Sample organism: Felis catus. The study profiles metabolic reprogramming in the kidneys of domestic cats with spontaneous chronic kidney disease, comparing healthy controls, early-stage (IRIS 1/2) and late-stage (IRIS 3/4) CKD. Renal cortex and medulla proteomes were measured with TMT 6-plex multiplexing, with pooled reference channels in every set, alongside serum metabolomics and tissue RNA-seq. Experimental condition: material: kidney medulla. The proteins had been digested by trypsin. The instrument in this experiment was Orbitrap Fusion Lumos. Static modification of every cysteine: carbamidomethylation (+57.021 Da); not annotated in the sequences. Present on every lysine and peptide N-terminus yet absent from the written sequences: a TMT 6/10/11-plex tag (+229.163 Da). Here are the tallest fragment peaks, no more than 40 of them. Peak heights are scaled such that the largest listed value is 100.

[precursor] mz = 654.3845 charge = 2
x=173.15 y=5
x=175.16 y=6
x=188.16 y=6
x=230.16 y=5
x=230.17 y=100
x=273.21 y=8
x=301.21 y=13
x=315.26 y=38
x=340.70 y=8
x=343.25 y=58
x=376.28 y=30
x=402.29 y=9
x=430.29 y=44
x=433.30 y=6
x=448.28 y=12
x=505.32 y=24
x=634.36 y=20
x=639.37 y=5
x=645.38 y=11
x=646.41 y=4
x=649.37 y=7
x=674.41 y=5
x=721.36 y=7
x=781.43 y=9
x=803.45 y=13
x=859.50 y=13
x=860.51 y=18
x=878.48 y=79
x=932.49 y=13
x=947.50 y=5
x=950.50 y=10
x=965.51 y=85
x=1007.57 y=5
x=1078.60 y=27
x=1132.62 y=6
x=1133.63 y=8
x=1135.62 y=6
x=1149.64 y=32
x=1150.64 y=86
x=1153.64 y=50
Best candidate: ISPFEEK
Conf.: confident, 99%
Monoisotopic mass: 1306.7538 Da | Explained intensity: 61% | Backbone bonds with an ion: 6 of 6 | Residues the ladder does not order: none
Matched peaks:
| m/z | ion |
|---|---|
| 376.28 | y1 |
| 505.32 | y2 |
| 634.36 | y3 |
| 781.43 | y4 |
| 878.48 | y5 |
| 965.51 | y6 |
| 343.25 | b1 |
| 430.29 | b2 |
| 674.41 | b4 |
| 803.45 | b5 |
| 932.49 | b6 |
| 947.50 | y6-H2O |
| 315.26 | a1 |
| 402.29 | a2 |
| 646.41 | a4 |
| 645.38 | parent-H2O++ |
| 230.17 | whole tag |